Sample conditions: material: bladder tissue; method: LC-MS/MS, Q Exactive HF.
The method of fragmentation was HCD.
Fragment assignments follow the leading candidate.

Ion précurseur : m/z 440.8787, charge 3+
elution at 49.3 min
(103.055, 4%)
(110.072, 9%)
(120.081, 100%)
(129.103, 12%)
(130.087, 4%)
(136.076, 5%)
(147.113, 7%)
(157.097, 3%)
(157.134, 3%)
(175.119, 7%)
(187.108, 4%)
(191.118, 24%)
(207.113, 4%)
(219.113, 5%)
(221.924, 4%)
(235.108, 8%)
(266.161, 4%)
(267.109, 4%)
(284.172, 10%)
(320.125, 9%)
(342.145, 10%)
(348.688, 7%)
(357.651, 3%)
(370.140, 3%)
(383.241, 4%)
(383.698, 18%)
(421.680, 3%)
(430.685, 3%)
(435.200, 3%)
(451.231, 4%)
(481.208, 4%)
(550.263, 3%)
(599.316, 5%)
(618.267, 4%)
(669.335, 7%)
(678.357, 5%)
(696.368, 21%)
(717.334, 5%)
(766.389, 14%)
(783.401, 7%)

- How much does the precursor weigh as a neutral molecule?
  The m/z less the proton mass (1.00728), all multiplied by 3, is 1319.614 Da.

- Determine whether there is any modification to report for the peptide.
  No modification to report.

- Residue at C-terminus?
  K (lysine).

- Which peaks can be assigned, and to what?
  147.11 [y1]; 284.17 [y2]; 383.24 [y3]; 599.32 [y5]; 696.37 [y6]; 348.69 [y6^2]; 783.40 [y7]; 219.11 [b2]; 129.10 [y1-18]; 130.09 [y1-17]; 266.16 [y2-18]; 678.36 [y6-18]; 191.12 [a2]; 435.20 [parent-17^3]; 207.11 [internal FS-28]; 235.11 [internal FS]; 320.13 [internal FGD]; 550.26 [internal PTDVH]; 110.07 [imm. H]; 120.08 [imm. F]

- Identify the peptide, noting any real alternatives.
  AFGDFSPTDVHK (confidence 0.99)

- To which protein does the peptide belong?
  Nuclear factor NF-kappa-B p100 subunit (NFKB2, Q00653), residues 272 to 283.

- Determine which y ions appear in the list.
  y1, y2, y3, y5, y6 and y7.